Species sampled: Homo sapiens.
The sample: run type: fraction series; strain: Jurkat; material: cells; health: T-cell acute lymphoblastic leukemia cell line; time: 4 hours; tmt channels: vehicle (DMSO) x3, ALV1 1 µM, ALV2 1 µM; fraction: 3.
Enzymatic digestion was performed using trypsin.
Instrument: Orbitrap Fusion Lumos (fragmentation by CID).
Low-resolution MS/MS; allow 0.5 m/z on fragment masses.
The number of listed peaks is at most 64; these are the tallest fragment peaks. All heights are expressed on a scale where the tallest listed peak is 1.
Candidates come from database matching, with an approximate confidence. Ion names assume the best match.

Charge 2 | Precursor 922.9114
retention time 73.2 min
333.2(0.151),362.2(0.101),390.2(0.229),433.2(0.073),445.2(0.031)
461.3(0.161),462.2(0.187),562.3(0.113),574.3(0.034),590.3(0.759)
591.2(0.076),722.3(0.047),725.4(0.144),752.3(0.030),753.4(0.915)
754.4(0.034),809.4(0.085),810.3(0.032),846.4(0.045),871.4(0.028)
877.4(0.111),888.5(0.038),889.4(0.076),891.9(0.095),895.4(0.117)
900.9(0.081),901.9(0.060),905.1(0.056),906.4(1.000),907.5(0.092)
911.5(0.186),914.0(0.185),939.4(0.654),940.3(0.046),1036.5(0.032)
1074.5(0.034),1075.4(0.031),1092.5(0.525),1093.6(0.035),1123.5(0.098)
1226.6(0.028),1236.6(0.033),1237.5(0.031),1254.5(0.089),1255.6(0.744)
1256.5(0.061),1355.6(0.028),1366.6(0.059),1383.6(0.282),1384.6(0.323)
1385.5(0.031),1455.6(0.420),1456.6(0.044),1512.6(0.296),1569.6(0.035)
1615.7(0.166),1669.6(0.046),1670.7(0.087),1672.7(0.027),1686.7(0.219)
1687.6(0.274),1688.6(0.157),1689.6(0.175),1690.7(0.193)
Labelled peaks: 333.2 (y3 +GTR), 462.2 (y4 +E), 722.3 (y6 +ME), 809.4 (y7 +S), 906.4 (y8 +P), 1092.5 (y9 +W), 1255.6 (y10 +Y), 1384.6 (y11 +E), 1455.6 (y12 +A), 390.2 (b1 +[TMT6plex]-C[Carbamidomethyl]), 461.3 (b2 +A), 590.3 (b3 +E), 753.4 (b4 +Y), 939.4 (b5 +W), 1036.5 (b6 +P), 1123.5 (b7 +S), 1254.5 (b8 +M), 1383.6 (b9 +E), 1512.6 (b10 +E), 1569.6 (b11 +G), 1670.7 (b12 +T), 445.2 (y4-NH3), 574.3 (y5-NH3), 888.5 (y8-H2O), 889.4 (y8-NH3), 1074.5 (y9-H2O), 1366.6 (y11-H2O), 1236.6 (b8-H2O), 362.2 (a1), 433.2 (a2), 562.3 (a3), 725.4 (a4), 911.5 (a5), 1226.6 (a8), 1355.6 (a9), 914.0 (p-H2O^2), 754.4 (b4 13C), 810.3 (y7 13C), 907.5 (y8 13C), 940.3 (b5 13C), 1093.6 (y9 13C), 1256.5 (y10 13C), 1385.5 (y11 13C), 1456.6 (y12 13C)
Potential peptides: {"[TMT6plex]-C[Carbamidomethyl]AEYWPSMEEGTR": 0.99}
Modified residues: a TMT 6/10/11-plex tag on the N-terminus and carbamidomethylation on C1; Formula: C76[13C]4H118N19[15N]O26S2; Monoisotopic mass: 1843.8072 Da; Cleavages seen: 12 of 12; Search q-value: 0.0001; From protein: Receptor-type tyrosine-protein phosphatase C (PTPRC, P08575); Taxon: Homo sapiens; Precursor neutral mass: 1843.808 Da